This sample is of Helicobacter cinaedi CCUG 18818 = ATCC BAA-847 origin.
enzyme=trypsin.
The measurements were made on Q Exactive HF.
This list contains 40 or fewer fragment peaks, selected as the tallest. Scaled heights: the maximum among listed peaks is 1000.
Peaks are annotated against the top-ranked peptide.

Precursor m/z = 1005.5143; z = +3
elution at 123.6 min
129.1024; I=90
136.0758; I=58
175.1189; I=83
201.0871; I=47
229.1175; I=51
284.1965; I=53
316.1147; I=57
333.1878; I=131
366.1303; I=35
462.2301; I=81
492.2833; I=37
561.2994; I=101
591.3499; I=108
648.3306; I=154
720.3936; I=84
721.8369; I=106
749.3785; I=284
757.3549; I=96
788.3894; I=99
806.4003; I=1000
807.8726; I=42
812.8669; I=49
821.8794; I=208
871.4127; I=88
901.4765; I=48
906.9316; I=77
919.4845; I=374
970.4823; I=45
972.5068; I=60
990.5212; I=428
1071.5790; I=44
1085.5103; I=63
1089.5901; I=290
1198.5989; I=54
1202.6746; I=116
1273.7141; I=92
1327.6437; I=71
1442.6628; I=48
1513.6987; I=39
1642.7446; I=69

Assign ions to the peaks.
175.1189 (y1), 333.1878 (y3), 462.2301 (y4), 561.2994 (y5), 648.3306 (y6), 749.3785 (y7), 806.4003 (y8), 919.4845 (y9), 990.5212 (y10), 1089.5901 (y11), 1202.6746 (y12), 1273.7141 (y13), 492.2833 (b4), 591.3499 (b5), 720.3936 (b6), 970.4823 (b8), 1085.5103 (b9), 1198.5989 (b10), 1327.6437 (b11), 1442.6628 (b12), 721.8369 (b12^2+), 1513.6987 (b13), 757.3549 (b13^2+), 1642.7446 (b14), 821.8794 (b14^2+), 871.4127 (b15^2+), 906.9316 (b16^2+), 788.3894 (y8-H2O), 901.4765 (y9-H2O), 972.5068 (y10-H2O), 1071.5790 (y11-H2O), 812.8669 (b14-H2O^2+), 201.0871 (AE internal), 229.1175 (VE internal), 284.1965 (VAI internal), 316.1147 (EDA internal), 366.1303 (SYD internal), 136.0758 (Y immonium)

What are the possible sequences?
KYSLVESYDLEDAEVAIVALGTSVESAR
Posterior probability: 99%
Next best: none

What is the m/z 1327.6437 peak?
m/z: 1327.6437 | Ion: b11 | Description: the first 11 residues (KYSLVESYDLE), charge 1+

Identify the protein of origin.
Pyruvate flavodoxin oxidoreductase subunit alpha (porA, A0AAI8MHN1), residues 256 to 283.

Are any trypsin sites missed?
1, located after K1.